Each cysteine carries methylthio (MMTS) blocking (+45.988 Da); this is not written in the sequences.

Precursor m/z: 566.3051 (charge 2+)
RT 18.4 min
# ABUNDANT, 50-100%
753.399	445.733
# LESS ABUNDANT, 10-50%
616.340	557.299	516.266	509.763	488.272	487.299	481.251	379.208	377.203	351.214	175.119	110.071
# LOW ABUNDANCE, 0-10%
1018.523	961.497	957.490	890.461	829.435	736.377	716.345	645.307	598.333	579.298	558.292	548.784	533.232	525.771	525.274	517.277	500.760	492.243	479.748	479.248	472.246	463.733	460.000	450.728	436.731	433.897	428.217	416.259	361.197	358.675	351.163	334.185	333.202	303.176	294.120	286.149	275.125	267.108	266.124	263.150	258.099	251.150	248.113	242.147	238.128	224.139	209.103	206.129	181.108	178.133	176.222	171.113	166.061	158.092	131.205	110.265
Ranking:
* LGAHHEALQR 99%
Chemical formula: C48H78N18O14 | Calculated monoisotopic mass: 1130.5945 Da | Explained intensity: 90% | Cleavages seen: 9 of 9 | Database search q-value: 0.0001 | Precursor neutral mass: 1130.596 Da | Residues the ladder does not order: none
Peak labels: 110.07 H immonium; 158.09 y1-NH3; 171.11 b2; 175.12 y1; 181.11 int AH-CO; 209.10 int AH; 224.14 b3-H2O; 242.15 b3; 266.12 int GAH; 267.11 int HE; 275.13 int HH; 286.15 y2-NH3; 303.18 y2; 351.21 a4; 358.68 b7^2+; 361.20 b4-H2O; 377.20 y6^2+; 379.21 b4; 416.26 y3; 436.73 y7-H2O^2+; 445.73 y7^2+; 472.25 y8-H2O^2+; 479.25 b9^2+; 481.25 y8^2+; 487.30 y4; 488.27 a5; 500.76 y9-H2O^2+; 509.76 y9^2+; 516.27 b5; 557.30 p-H2O^2+; 598.33 y5-H2O; 616.34 y5; 645.31 b6; 716.35 b7; 736.38 y6-NH3; 753.40 y6; 829.44 b8; 890.46 y7; 957.49 b9; 961.50 y8; 1018.52 y9

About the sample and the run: organism=Rattus norvegicus. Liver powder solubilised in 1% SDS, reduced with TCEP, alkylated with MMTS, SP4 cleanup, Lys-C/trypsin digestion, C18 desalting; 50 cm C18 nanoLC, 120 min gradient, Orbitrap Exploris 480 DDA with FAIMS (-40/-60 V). Experimental condition: strain: BXH6 recombinant inbred; material: liver; genotype: Tuft1 nonsense mutant. Enzyme used for proteolysis: trypsin. These are HCD spectra acquired on Orbitrap Exploris 480.